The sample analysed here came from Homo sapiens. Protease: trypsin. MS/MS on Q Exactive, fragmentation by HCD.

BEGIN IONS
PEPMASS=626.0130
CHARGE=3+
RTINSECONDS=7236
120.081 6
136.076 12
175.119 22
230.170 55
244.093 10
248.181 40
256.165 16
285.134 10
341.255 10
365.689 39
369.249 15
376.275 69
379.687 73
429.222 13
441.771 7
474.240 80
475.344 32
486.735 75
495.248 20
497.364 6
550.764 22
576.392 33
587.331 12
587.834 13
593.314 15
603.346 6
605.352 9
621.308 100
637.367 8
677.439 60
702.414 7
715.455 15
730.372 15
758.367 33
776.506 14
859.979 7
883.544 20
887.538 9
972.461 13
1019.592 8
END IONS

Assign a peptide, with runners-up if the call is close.
#1 [TMT6plex]-EDFHVDQVTTVK[TMT6plex]	99%

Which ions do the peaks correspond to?
* 120.081 = F immonium
* 230.170 = intact tag
* 244.093 = internal DQ
* 285.134 = internal FH
* 376.275 = y1
* 379.687 = b4++
* 429.222 = b5++
* 474.240 = b2
* 475.344 = y2
* 486.735 = b6++
* 550.764 = b7++
* 576.392 = y3
* 593.314 = a3
* 621.308 = b3
* 677.439 = y4
* 730.372 = a4
* 758.367 = b4
* 776.506 = y5
* 887.538 = y6-NH3
* 972.461 = b6
* 1019.592 = y7